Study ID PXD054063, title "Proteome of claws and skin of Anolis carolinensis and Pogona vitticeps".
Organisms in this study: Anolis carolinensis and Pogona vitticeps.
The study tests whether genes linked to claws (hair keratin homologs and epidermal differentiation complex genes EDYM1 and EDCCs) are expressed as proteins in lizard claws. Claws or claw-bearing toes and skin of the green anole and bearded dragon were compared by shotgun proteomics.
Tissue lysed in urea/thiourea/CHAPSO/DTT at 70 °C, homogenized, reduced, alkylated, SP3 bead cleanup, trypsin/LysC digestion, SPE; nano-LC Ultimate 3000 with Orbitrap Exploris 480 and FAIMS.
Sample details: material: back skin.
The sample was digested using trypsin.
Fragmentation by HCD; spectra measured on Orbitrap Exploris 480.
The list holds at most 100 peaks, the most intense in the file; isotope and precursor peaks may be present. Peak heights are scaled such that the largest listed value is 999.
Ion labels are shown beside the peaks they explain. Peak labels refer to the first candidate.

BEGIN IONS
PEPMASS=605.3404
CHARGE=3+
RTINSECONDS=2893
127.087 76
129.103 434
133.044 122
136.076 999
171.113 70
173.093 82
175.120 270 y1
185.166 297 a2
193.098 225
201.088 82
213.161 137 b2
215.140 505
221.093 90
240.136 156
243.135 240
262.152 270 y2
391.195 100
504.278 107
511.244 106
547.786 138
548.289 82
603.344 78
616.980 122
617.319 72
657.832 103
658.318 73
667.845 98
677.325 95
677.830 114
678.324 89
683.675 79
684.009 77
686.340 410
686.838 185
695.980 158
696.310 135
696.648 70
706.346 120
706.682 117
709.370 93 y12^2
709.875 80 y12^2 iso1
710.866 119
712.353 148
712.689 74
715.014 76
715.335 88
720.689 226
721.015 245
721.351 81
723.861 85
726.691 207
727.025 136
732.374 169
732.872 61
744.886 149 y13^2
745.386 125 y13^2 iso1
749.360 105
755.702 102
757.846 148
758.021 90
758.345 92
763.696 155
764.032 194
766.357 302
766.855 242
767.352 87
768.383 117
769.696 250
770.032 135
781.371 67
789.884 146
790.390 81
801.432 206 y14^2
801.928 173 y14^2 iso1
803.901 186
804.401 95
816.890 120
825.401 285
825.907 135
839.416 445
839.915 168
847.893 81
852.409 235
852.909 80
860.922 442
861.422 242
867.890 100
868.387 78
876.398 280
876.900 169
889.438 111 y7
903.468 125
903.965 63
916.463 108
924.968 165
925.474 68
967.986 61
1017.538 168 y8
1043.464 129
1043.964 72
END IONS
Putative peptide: VIIAADTIKEQEQISR
Match probability: 90%
Modified residues: none; Formula: C78H136N22O27; Calculated monoisotopic mass: 1812.9945 Da; Intensity explained: 13%; Bond coverage: 7 of 15; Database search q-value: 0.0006; Protein's organism: Pogona vitticeps; Measured neutral mass: 1812.999 Da